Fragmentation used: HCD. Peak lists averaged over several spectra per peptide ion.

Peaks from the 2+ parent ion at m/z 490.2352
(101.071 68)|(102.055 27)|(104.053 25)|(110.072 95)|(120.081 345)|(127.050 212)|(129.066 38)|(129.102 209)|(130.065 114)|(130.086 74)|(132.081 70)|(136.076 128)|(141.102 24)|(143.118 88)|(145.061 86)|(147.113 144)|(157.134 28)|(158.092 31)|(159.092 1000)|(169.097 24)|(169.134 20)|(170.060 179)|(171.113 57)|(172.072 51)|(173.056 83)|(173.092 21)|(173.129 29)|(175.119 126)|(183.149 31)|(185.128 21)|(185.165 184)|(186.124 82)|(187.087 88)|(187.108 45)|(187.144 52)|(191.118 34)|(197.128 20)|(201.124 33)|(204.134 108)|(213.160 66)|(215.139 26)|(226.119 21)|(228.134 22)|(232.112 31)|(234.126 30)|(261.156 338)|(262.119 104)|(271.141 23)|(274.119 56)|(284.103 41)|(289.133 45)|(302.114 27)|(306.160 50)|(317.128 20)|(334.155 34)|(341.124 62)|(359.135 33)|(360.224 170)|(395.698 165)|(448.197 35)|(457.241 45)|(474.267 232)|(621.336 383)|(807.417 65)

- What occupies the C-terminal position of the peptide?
  K, that is, lysine.

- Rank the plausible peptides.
  GDWFNVGGK, probability 0.99

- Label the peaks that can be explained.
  {"120.081": "F immonium", "129.102": "y1-H2O+", "130.086": "y1-NH3+", "145.061": "a2+", "147.113": "y1+", "159.092": "W immonium", "173.056": "b2+", "186.124": "y2-H2O+", "187.108": "y2-NH3+", "204.134": "y2+", "234.126": "FN-CO internal", "261.156": "y3+", "262.119": "FN internal", "271.141": "NVG internal", "274.119": "DW-CO internal", "302.114": "DW internal", "306.160": "WF-CO internal", "334.155": "WF internal", "341.124": "b3-H2O+", "359.135": "b3+", "360.224": "y4+", "395.698": "y7-NH3++", "448.197": "WFN internal", "457.241": "y5-NH3+", "474.267": "y5+", "621.336": "y6+", "807.417": "y7+"}

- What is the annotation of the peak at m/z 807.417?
  m/z 807.417 is assigned as y7+, that is, the last 7 residues (WFNVGGK), charge 1+.

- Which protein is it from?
  Bifunctional polyhydroxybutyrate synthase / ABC transporter periplasmic binding protein (ydcS, P76108), residues 128 to 136.

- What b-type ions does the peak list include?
  b2 and b3.